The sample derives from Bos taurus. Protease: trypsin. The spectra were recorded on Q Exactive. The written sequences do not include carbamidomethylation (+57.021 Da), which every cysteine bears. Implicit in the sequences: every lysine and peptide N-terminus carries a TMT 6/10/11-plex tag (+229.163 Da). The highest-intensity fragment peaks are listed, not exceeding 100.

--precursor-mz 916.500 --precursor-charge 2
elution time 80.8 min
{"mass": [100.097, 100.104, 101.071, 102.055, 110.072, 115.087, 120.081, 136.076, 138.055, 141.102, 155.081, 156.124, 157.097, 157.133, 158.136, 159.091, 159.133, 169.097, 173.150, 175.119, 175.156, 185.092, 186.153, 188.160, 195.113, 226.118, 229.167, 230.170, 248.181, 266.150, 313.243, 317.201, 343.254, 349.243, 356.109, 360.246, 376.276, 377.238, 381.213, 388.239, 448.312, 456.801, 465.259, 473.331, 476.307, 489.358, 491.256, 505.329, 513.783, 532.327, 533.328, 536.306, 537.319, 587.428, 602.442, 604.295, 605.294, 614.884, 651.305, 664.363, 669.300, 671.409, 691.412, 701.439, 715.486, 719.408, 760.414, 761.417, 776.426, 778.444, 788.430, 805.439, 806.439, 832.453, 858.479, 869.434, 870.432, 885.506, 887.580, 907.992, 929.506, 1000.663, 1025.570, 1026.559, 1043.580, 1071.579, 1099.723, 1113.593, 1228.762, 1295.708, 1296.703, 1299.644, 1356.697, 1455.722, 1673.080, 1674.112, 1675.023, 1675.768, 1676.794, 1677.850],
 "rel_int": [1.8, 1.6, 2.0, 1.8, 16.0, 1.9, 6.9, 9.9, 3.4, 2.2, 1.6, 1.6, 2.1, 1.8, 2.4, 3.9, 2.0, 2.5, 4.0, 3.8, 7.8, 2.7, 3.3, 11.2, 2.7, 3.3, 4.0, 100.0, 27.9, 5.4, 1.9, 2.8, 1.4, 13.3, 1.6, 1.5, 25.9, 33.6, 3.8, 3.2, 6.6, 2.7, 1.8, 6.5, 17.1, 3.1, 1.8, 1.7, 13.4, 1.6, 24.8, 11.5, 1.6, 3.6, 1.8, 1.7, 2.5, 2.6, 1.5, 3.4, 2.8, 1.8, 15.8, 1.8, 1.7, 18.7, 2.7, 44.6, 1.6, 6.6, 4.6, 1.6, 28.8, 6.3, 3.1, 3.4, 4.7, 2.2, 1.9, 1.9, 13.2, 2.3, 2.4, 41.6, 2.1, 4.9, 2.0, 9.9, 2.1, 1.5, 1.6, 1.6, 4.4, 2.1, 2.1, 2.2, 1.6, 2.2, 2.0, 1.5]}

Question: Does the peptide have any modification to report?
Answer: No modification to report.

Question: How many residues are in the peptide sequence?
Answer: The peptide is 12 residues long.

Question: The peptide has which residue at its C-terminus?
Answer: Lysine, written K.

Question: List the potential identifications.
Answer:
1. FVGWSPPAPQCK (very high)

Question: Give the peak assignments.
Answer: 230.170 intact tag, 761.417 y4, 1026.559 y7, 377.238 b1, 806.439 b5, 376.276 y1, 533.328 b3, 719.408 b4, 476.307 b2, 691.412 a4, 513.783 y7^2, 349.243 a1, 929.506 y6, 536.306 y2, 1113.593 y8, 120.081 immonium F, 448.312 a2, 778.444 a5, 832.453 y5, 266.150 internal-PPA, 1071.579 b8, 788.430 b5-H2O, 1356.697 y10, 159.091 immonium W, 664.363 y3, 226.118 internal-PQ, 195.113 internal-PP, 185.092 internal-SP, 169.097 internal-PA, 141.102 internal-PA-CO, 1043.580 a8, 157.097 internal-VG, 101.071 immonium Q, 907.992 prec-NH3^2, 465.259 y6^2, 505.329 a3, 1296.703 b10

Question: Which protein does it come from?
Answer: Sushi domain-containing protein (G3N0S9), residues 71 to 82.

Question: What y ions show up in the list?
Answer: y1, y2, y3, y4, y5, y6, y7, y8 and y10.

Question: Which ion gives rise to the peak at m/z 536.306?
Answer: m/z 536.306 corresponds to y2, i.e. the last 2 residues (CK), charge 1+.

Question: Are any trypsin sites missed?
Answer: Zero.